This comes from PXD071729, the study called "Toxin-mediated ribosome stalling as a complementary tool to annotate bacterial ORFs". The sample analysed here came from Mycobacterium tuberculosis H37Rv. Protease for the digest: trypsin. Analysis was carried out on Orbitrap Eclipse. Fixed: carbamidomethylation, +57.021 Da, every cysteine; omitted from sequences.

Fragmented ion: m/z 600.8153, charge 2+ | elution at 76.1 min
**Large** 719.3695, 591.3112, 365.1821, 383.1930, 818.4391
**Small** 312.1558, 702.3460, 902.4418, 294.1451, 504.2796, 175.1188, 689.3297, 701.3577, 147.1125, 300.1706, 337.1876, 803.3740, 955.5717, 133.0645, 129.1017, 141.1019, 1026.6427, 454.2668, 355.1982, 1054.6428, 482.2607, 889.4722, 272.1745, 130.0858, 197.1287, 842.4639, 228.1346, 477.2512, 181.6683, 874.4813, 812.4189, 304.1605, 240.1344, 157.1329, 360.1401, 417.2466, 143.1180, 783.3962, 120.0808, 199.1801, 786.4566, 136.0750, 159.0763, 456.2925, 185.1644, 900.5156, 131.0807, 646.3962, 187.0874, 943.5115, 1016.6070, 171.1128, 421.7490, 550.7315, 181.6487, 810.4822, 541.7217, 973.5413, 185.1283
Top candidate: [-17.0265]-QISAVQSSLER (confident)
PTMs: cyclisation to pyroglutamate on the N-terminus
Formula: C50H85N15O19
Cleavages seen: 8 of 10
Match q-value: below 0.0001
Species: Mycobacterium tuberculosis
Precursor neutral mass: 1199.616 Da
Order not shown by the fragments: Q1-S3
Fragment ions: 175.1188 [y1], 304.1605 [y2], 417.2466 [y3], 504.2796 [y4], 591.3112 [y5], 719.3695 [y6], 818.4391 [y7], 889.4722 [y8], 312.1558 [b3], 383.1930 [b4], 482.2607 [b5], 701.3577 [y6-H2O], 702.3460 [y6-NH3], 294.1451 [b3-H2O], 365.1821 [b4-H2O], 197.1287 [a2], 355.1982 [a4], 454.2668 [a5], 131.0807 [int(SA-CO)], 143.1180 [int(AV-CO)], 159.0763 [int(SA)], 171.1128 [int(AV)], 228.1346 [int(VQ)]
Likely also present: LWVNPDCGLK (2+), giving 147.1125 [y1], 300.1706 [b2], 477.2512 [y4], 689.3297 [y6], 803.3740 [y7], 902.4418 [y8]